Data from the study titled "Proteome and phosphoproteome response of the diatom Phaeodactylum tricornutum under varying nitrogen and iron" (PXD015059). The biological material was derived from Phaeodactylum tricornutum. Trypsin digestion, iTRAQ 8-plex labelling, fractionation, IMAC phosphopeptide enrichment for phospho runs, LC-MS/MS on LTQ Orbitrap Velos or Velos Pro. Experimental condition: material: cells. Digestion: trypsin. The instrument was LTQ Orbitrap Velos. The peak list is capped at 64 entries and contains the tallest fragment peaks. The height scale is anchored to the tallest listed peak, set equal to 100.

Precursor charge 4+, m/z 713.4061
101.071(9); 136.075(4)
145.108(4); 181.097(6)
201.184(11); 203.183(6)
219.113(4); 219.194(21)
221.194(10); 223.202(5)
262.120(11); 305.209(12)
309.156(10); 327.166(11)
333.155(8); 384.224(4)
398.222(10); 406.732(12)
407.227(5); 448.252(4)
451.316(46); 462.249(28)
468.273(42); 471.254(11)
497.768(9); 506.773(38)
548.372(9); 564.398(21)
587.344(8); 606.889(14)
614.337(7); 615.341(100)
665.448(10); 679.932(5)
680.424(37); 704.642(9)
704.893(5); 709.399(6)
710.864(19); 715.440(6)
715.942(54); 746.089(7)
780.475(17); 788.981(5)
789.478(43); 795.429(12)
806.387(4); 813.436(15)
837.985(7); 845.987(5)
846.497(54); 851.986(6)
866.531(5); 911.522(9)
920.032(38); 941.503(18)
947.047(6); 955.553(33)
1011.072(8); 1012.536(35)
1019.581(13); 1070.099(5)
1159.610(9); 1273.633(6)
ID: (+304.21)-YFPTQAFNFAFK(+304.21)DTIK(+304.21) (secure, 99%)
PTMs: an iTRAQ 8-plex tag on the N-terminus, an iTRAQ 8-plex tag on K12 and an iTRAQ 8-plex tag on K16 | Calculated monoisotopic mass: 2849.5884 Da | Explained intensity: 73% | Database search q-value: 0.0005 | Protein: ADP/ATP translocase (PTTT1_LOCUS19544, A0A8J9X2W8) | Protein positions: 82-97 | Species: Phaeodactylum tricornutum | Observed mass: 2849.595 Da
Explained peaks:
451.32  y1
564.40  y2
665.45  y3
780.48  y4
606.89  y5^2+
680.42  y6^2+
715.94  y7^2+
789.48  y8^2+
846.50  y9^2+
920.03  y10^2+
955.55  y11^2+
1019.58  y12^2+
1070.10  y13^2+
746.09  y14^3+
468.27  b1
615.34  b2
813.44  b4
941.50  b5
1012.54  b6
1159.61  b7
1273.63  b8
837.99  y9-NH3^2+
911.52  y10-NH3^2+
947.05  y11-NH3^2+
1011.07  y12-NH3^2+
795.43  b4-H2O
587.34  a2
219.11  internal-AF
262.12  internal-FN
309.16  internal-PTQ-H2O
327.17  internal-PTQ
333.16  internal-AFN
101.07  imm. Q
136.08  imm. Y
305.21  cleaved tag